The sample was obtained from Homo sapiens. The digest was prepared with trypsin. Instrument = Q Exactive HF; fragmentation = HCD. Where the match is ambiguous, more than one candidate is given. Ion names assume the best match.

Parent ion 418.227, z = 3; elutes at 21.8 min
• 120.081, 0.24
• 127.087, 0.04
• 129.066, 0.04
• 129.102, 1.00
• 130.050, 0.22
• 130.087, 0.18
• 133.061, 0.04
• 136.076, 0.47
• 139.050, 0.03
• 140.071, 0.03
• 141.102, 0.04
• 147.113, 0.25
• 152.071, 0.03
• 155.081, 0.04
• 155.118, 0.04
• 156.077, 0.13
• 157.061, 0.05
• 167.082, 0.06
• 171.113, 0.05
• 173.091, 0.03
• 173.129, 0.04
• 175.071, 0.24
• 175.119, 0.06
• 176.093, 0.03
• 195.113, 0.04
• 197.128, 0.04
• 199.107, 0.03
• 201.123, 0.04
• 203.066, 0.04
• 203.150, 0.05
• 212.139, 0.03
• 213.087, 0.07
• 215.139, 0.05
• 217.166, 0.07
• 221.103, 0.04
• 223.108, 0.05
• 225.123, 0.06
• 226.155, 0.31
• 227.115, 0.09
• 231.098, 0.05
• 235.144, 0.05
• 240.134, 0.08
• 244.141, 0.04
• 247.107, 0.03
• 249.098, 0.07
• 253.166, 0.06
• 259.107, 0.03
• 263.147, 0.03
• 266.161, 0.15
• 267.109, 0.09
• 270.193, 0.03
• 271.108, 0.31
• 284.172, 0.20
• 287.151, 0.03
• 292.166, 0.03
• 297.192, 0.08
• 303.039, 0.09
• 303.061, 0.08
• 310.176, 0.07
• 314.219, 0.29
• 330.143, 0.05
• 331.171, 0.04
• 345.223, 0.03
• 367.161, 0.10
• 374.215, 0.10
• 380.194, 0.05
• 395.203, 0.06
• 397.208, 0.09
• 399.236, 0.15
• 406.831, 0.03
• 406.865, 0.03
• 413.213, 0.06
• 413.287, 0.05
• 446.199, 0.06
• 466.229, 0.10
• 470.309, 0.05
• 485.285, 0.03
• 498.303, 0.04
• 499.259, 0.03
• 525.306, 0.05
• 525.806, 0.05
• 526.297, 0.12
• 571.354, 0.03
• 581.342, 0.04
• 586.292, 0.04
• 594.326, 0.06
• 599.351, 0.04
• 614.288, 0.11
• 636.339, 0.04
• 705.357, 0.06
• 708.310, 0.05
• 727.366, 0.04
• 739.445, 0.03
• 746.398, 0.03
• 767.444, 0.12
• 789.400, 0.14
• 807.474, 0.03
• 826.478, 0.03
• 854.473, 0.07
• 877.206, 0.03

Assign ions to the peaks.
147.11,y1 +K
284.17,y2 +H
413.21,y3 +E
526.30,y4 +L
807.47,y7 +PAL
525.81,y9^2 +SR
203.07,b2 +DS
446.20,b4 +SR
614.29,b6 +PA
727.37,b7 +L
129.10,y1-18
130.09,y1-17
266.16,y2-18
395.20,y3-18
175.07,a2
586.29,a6

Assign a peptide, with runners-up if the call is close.
1. DSSRPALLEHK | almost certain

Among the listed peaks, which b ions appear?
b2, b4, b6 and b7.

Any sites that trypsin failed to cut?
Zero missed sites.

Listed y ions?
y1, y2, y3, y4, y7 and y9.

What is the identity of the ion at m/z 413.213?
The peak at m/z 413.213 comes from y3, that is, the last 3 residues (EHK), charge 1+.